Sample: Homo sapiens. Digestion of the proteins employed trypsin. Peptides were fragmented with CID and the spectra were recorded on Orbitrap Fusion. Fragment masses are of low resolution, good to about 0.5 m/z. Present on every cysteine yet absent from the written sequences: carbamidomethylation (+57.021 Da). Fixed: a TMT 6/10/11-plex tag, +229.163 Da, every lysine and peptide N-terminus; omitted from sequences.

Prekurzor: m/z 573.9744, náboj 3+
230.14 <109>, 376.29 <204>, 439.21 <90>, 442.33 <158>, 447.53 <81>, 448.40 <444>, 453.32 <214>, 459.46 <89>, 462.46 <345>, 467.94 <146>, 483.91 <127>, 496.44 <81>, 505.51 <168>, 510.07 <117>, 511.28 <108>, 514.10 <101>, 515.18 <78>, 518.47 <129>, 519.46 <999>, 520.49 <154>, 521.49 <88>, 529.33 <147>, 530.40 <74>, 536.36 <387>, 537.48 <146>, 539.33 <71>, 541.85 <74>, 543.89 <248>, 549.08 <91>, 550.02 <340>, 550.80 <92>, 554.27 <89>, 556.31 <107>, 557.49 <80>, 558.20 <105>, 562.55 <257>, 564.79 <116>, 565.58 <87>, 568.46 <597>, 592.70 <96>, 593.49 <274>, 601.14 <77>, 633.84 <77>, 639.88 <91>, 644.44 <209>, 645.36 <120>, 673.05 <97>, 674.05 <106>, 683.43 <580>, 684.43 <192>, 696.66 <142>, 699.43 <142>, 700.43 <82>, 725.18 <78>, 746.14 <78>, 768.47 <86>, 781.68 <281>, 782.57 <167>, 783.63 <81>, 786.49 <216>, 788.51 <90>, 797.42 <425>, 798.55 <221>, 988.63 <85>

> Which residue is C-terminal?
K (lysine).

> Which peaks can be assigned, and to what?
376.29 -> y(1)+ +K, 536.36 -> y(2)+ +C, 683.43 -> y(3)+ +F, 797.42 -> y(4)+ +N, 467.94 -> y(5)++ +H, 639.88 -> y(8)++ +PCS, 696.66 -> y(9)++ +L, 442.33 -> b(2)+ +VL, 539.33 -> b(3)+ +P, 699.43 -> b(4)+ +C, 786.49 -> b(5)+ +S, 462.46 -> b(6)++ +H, 519.46 -> b(7)++ +N, 673.05 -> b(9)++ +FC, 768.47 -> b(5)-H2O+, 537.48 -> y(2)+ isotope, 684.43 -> y(3)+ isotope, 700.43 -> b(4)+ isotope, 798.55 -> y(4)+ isotope

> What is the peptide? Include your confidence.
VLPCSHNFCK
Match probability: 0.99
Alternative assignments: none

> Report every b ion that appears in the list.
b2, b3, b4, b5, b6, b7 and b9.